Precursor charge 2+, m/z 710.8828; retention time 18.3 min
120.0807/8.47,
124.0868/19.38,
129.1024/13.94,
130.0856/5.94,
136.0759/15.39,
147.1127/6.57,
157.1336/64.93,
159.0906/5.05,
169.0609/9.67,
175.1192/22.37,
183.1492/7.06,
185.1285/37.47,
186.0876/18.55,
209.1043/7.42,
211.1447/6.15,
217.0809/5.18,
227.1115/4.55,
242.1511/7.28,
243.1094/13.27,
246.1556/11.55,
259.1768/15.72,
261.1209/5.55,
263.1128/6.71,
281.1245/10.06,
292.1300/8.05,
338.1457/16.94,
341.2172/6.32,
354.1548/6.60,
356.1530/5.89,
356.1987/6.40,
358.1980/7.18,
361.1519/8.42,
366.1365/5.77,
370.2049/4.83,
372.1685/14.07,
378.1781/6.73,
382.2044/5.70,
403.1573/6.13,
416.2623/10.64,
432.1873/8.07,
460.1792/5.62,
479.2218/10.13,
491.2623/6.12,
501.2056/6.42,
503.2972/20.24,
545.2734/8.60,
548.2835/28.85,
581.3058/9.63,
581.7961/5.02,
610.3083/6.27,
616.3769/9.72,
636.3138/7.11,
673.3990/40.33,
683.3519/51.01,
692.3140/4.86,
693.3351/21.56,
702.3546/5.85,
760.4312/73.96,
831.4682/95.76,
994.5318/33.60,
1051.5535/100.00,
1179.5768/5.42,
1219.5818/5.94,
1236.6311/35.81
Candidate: AIGQGYASGLSGIAR [secure, 99%]
Mods: none
Molecular formula: C61H101N19O20
Error: +2.8 ppm
Cleavages seen: 12 of 14
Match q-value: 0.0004
Fragment ions:
120.0807/8.47 [none],
124.0868/19.38 [none],
129.1024/13.94 [none],
130.0856/5.94 [none],
136.0759/15.39 [imm. Y],
147.1127/6.57 [none],
157.1336/64.93 [a2],
159.0906/5.05 [none],
169.0609/9.67 [none],
175.1192/22.37 [y1],
183.1492/7.06 [none],
185.1285/37.47 [b2],
186.0876/18.55 [internal GQ],
209.1043/7.42 [none],
211.1447/6.15 [none],
217.0809/5.18 [none],
227.1115/4.55 [none],
242.1511/7.28 [b3],
243.1094/13.27 [internal GQG],
246.1556/11.55 [y2],
259.1768/15.72 [none],
261.1209/5.55 [none],
263.1128/6.71 [none],
281.1245/10.06 [none],
292.1300/8.05 [internal GYA],
338.1457/16.94 [none],
341.2172/6.32 [none],
354.1548/6.60 [none],
356.1530/5.89 [none],
356.1987/6.40 [none],
358.1980/7.18 [none],
361.1519/8.42 [none],
366.1365/5.77 [none],
370.2049/4.83 [b4],
372.1685/14.07 [none],
378.1781/6.73 [none],
382.2044/5.70 [none],
403.1573/6.13 [none],
416.2623/10.64 [y4],
432.1873/8.07 [none],
460.1792/5.62 [none],
479.2218/10.13 [none],
491.2623/6.12 [none],
501.2056/6.42 [none],
503.2972/20.24 [y5],
545.2734/8.60 [none],
548.2835/28.85 [none],
581.3058/9.63 [y12-H2O²⁺],
581.7961/5.02 [y12-NH3²⁺],
610.3083/6.27 [y13-NH3²⁺],
616.3769/9.72 [y6],
636.3138/7.11 [none],
673.3990/40.33 [y7],
683.3519/51.01 [none],
692.3140/4.86 [none],
693.3351/21.56 [none],
702.3546/5.85 [none],
760.4312/73.96 [y8],
831.4682/95.76 [y9],
994.5318/33.60 [y10],
1051.5535/100.00 [y11],
1179.5768/5.42 [none],
1219.5818/5.94 [none],
1236.6311/35.81 [y13]

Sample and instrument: Proteolysis: trypsin. Spectra were acquired by HCD fragmentation; the instrument was Q Exactive HF.